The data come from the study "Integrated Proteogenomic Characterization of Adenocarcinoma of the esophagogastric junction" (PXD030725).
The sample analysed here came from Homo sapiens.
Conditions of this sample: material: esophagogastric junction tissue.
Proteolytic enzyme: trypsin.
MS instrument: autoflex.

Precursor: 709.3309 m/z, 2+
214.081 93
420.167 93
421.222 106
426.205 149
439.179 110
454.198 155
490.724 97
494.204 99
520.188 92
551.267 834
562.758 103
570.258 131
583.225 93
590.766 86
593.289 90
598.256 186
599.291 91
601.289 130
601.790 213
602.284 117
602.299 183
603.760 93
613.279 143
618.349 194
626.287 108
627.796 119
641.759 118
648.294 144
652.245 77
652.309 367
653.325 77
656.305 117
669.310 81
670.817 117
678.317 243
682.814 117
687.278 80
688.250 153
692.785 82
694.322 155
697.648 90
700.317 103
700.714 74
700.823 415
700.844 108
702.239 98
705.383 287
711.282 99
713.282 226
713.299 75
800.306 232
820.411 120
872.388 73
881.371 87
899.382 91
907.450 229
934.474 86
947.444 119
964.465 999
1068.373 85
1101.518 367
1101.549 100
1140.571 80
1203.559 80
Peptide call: NTTHGSDSVVSASR (0.99)
PTMs: none | Monoisotopic mass: 1416.6593 Da | Precursor mass error: -8.5 ppm | Backbone bonds with an ion: 9 of 13 | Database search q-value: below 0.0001 | From protein: Nucleoside diphosphate kinase 6 (NME6, O75414) | Residues: 126-139 | Protein's organism: Homo sapiens | Measured neutral mass: 1416.647 Da
Peak annotations:
mz,ion
964.465,y10
551.267,y11++
700.823,precursor-NH3++
652.309,y13++
1101.518,y11
705.383,y7
800.306,b8
907.450,y9
713.282,b7
601.790,y12++
618.349,y6
598.256,b6
454.198,b4
426.205,a4
613.279,b13-H2O++
570.258,b12-NH3++
820.411,y8
947.444,y10-NH3
700.317,precursor-H2O++
494.204,b5-NH3
490.724,b10-H2O++
899.382,b9
881.371,b9-H2O